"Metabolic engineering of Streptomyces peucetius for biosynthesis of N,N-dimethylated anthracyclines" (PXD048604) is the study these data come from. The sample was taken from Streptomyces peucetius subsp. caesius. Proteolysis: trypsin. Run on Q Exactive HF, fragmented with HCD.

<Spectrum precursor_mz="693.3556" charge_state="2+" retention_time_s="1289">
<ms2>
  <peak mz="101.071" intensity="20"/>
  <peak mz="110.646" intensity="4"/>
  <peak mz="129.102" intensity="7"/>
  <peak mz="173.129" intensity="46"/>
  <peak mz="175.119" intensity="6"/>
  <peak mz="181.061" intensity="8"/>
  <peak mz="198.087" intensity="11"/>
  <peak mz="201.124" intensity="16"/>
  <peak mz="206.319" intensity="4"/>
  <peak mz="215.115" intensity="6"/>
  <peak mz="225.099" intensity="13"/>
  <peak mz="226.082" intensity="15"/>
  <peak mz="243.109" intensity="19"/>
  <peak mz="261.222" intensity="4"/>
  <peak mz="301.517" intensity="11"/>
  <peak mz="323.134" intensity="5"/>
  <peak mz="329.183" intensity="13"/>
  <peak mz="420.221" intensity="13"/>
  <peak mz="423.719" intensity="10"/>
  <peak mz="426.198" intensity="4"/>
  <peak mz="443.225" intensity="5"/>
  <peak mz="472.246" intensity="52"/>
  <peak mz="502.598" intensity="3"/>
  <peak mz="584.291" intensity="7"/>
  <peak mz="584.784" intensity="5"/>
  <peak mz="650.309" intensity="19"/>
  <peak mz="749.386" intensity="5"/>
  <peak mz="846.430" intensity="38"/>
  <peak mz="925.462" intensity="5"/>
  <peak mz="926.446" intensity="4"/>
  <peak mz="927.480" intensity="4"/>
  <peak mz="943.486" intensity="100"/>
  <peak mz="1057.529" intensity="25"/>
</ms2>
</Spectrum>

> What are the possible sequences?
TVQNPPVTEGSTR
Match confidence: 0.99

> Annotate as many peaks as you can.
943.486 y9, 472.246 y9²⁺, 173.129 a2, 846.430 y8, 1057.529 y10, 101.071 Q immonium, 243.109 int(QN), 650.309 y6, 201.124 b2, 329.183 b3, 420.221 y4, 423.719 y8²⁺, 584.291 y11-H2O²⁺, 175.119 y1, 215.115 int(QN-CO), 584.784 y11-NH3²⁺, 749.386 y7, 443.225 b4, 426.198 b4-NH3

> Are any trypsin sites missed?
None were missed.